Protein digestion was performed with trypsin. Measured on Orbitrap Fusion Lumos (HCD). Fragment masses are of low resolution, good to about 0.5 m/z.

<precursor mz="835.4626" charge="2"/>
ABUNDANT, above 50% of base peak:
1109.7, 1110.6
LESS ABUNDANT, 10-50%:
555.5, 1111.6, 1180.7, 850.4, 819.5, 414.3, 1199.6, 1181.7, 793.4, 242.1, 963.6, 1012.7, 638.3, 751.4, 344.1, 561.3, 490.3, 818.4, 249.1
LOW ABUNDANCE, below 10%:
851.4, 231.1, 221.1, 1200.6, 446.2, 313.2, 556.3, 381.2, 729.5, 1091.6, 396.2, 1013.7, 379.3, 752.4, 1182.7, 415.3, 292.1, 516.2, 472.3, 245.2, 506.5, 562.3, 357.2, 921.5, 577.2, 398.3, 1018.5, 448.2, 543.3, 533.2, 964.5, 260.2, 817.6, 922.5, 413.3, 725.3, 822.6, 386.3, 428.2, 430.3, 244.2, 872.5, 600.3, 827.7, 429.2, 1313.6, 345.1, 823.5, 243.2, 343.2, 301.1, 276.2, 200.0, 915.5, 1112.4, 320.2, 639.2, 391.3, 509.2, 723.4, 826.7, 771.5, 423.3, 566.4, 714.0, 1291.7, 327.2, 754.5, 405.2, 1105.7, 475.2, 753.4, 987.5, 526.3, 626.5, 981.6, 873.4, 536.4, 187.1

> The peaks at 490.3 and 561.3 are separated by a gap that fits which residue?
Difference 71.0, in line with alanine (A) (residue mass 71.0).

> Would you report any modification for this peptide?
No modification to report.

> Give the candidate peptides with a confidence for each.
FTLQAPPADQELVLK
Confidence in the match: 0.99
Not ruled out: -

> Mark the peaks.
260.2 is y2 | 729.5 is y6 | 915.5 is y8 | 1012.7 is y9 | 1109.7 is y10 | 555.5 is y10++ | 1180.7 is y11 | 249.1 is b2 | 490.3 is b4 | 561.3 is b5 | 242.1 is y2-H2O | 1091.6 is y10-H2O | 1291.7 is y12-NH3 | 231.1 is b2-H2O | 344.1 is b3-H2O | 543.3 is b5-H2O | 221.1 is a2 | 1013.7 is y9 isotope | 1110.6 is y10 isotope | 1181.7 is y11 isotope

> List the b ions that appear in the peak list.
b2, b4 and b5.